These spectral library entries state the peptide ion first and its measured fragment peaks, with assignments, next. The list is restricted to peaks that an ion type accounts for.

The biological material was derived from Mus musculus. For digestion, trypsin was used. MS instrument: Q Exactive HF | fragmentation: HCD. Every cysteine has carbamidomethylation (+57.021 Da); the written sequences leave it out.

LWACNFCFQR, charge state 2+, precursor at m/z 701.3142
120.081 15 immonium F
133.043 9 immonium C(cam)
158.092 5 y1-NH3+
159.092 36 immonium W
175.119 27 y1+
230.129 5 int WA-CO
232.076 6 int AC
258.124 4 int WA
272.176 42 a2+
286.151 6 y2-NH3+
300.171 29 b2+
303.178 8 y2+
308.106 4 int FC
346.118 3 int ACN
371.208 5 b3+
418.154 3 int WAC
422.150 8 int CNF
433.220 5 y3-NH3+
450.247 11 y3+
493.187 4 int ACNF
593.251 6 y4-NH3+
610.278 21 y4+
757.346 15 y5+
854.363 4 y6-NH3+
871.389 22 y6+
1014.392 4 y7-NH3+
1031.421 33 y7+
1085.431 6 y8-NH3+
1102.457 100 y8+
1288.534 4 y9+
Assignment confidence: very strong